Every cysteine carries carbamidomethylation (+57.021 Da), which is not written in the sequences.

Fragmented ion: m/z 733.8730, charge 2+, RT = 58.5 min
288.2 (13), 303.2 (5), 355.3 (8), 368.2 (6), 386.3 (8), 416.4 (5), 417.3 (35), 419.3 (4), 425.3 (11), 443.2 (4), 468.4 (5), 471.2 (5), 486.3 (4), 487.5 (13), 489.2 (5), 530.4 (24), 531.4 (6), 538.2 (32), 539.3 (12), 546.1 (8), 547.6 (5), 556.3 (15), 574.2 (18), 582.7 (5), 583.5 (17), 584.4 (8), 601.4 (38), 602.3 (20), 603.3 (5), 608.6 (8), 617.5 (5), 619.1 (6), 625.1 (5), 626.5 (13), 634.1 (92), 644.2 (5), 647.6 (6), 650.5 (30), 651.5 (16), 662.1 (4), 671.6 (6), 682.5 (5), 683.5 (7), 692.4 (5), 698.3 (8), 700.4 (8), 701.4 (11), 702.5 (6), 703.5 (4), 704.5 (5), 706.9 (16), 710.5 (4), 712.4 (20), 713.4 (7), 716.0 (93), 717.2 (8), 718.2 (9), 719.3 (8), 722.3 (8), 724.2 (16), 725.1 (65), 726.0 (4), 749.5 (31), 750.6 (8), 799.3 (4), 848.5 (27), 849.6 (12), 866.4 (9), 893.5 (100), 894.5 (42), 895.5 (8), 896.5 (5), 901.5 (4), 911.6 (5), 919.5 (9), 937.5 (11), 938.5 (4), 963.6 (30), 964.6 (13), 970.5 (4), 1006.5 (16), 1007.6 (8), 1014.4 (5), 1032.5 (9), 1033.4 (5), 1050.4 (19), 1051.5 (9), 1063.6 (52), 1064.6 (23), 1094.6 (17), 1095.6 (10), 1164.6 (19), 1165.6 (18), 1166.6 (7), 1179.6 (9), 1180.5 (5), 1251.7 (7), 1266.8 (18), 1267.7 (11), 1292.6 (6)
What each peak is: 650.5 y5, 937.5 y8, 1050.4 y9, 1251.7 y11, 626.5 y11²⁺, 417.3 b5, 530.4 b6, 1292.6 b13, 486.3 y4-NH3, 704.5 y6-NH3, 919.5 y8-H2O, 1164.6 y10 or b12, 725.1 precursor-H2O²⁺, 531.4 b6+i, 651.5 y5+i, 938.5 y8+i, 1051.5 y9+i
First choice: GTGSNITDAFLSQR
Probability correct: 98%
Competing matches: nothing close
Mods: none
Share of listed intensity explained: 19%
Bond coverage: 5 of 13
Organism: Homo sapiens
Observed mass: 1465.731 Da
Peptide ends: one end was not made by the enzyme
Order not fixed by the main ion series: G1-G3, S4-N5, T7-A9, F10-Q13

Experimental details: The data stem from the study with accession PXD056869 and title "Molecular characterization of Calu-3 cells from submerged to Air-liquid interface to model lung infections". The origin of the sample is Homo sapiens. Sample conditions: strain: Calu-3; material: lung epithelial cells. Cleavage enzyme: trypsin. Precursors were fragmented using CID; instrument: LTQ Orbitrap Velos. Fragment m/z values are accurate only to about 0.5.